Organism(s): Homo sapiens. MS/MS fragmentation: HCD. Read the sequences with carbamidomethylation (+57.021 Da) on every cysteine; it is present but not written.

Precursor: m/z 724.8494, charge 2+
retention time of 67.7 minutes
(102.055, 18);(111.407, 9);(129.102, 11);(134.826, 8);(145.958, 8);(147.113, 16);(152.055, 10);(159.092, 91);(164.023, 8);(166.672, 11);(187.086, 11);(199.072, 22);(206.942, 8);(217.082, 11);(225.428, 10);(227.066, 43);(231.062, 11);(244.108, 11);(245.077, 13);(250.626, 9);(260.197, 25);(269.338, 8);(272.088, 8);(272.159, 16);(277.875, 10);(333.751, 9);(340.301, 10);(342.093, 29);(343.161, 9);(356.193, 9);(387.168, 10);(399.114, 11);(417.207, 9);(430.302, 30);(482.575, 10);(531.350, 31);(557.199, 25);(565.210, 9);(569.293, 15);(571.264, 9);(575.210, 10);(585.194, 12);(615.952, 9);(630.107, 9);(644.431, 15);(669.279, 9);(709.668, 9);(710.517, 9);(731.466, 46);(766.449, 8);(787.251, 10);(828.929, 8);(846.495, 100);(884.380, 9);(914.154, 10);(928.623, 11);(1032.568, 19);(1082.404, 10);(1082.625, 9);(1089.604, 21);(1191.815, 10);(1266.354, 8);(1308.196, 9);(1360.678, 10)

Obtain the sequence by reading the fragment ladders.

The precursor ion at m/z 724.8494 carries charge 2+, so its neutral mass is 1447.684 Da.

For the y series, read from the C-terminus and start from water plus a proton (19.018):
y1 147.113: +128.095 = K
y2 260.197: +113.084 = L/I
y4 430.302: +170.105 = a gap, perhaps A + V, or G + L/I
y5 531.350: +101.048 = T
y6 644.431: +113.081 = L/I
y7 731.466: +87.035 = S
y8 846.495: +115.029 = D
y9 1032.568: +186.073 = W
y10 1089.604: +57.036 = G
Delta (MH+ - last y): 359.09 = a gap, left open

Together the steps give [359.09]GWDSLT[170.105]LK, with each open stretch written as its mass. Each L may be isoleucine.

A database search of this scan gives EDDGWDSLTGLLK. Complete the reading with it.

EDD accounts for the 359.09 gap (calc. 359.096).
GL accounts for the 170.105 gap (calc. 170.106).
Peptide mass: 1447.683 Da (calculated).

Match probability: 99%
Fragment ions:
a1: 102.06
y1-18: 129.10
y1: 147.11
Imm-W: 159.09
a2: 217.08
b2-18: 227.07
int. DD: 231.06
int. GW: 244.11
b2: 245.08
y2: 260.20
int. LTG: 272.16
b3-18: 342.09
b4-18: 399.11
y4: 430.30
y5: 531.35
b5-18: 585.19
y6: 644.43
y7: 731.47
b7-18: 787.25
y8: 846.50
y9: 1032.57
y10: 1089.60